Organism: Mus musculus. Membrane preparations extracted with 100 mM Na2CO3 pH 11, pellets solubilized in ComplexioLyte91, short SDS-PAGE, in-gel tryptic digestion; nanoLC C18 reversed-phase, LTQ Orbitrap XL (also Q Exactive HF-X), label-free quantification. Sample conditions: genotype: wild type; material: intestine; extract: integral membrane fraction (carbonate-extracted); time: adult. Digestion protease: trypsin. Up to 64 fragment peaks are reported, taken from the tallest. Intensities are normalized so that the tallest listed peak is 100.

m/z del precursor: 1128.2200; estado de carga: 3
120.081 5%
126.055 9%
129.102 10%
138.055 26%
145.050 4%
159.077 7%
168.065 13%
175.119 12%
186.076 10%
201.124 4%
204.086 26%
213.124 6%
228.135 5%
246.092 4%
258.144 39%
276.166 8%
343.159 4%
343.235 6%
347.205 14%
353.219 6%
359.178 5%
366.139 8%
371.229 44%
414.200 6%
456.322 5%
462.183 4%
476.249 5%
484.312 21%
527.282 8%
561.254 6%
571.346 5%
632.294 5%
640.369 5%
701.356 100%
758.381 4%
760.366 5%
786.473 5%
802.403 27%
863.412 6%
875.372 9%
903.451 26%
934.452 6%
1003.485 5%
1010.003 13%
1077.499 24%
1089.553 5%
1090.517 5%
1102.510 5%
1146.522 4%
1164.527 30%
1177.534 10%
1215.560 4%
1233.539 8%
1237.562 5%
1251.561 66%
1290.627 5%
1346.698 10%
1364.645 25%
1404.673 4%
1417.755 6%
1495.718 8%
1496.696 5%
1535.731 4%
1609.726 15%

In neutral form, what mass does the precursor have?
Take the m/z, subtract 1.00728, multiply what remains by 3, and you get 3381.638 Da.

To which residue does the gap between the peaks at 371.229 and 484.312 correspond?
For a gap of 113.083, the match is leucine or isoleucine (L/I), with residue mass 113.084.

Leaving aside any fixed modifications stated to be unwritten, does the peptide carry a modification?
Yes, the peptide has carbamidomethylation on C11 and propionamide on C24.

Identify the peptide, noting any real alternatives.
SAVLISSKPGC(+57.02)FVAGADINMLSSC(+71.04)TTPQEATR
Conf.: 90%

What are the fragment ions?
m/z 120.08: immonium F
m/z 159.08: b2
m/z 175.12: y1
m/z 201.12: internal-IS
m/z 228.14: internal-IN
m/z 246.09: internal-NM
m/z 258.14: b3
m/z 276.17: y2
m/z 343.16: internal-DIN
m/z 343.24: a4
m/z 347.21: y3
m/z 353.22: b4-H2O
m/z 371.23: b4
m/z 414.20: internal-ADIN
m/z 462.18: internal-PGC(+57.02)F
m/z 476.25: y4
m/z 484.31: b5
m/z 571.35: b6
m/z 640.37: b7-H2O
m/z 701.36: y6
m/z 786.47: b8
m/z 802.40: y7
m/z 903.45: y8
m/z 1010.00: b20++
m/z 1077.50: y9
m/z 1146.52: y10-H2O
m/z 1164.53: y10
m/z 1251.56: y11
m/z 1364.65: y12
m/z 1417.76: b14
m/z 1609.73: y14

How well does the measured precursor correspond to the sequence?
theoretical_mz=1128.2195; error=+0.4 ppm.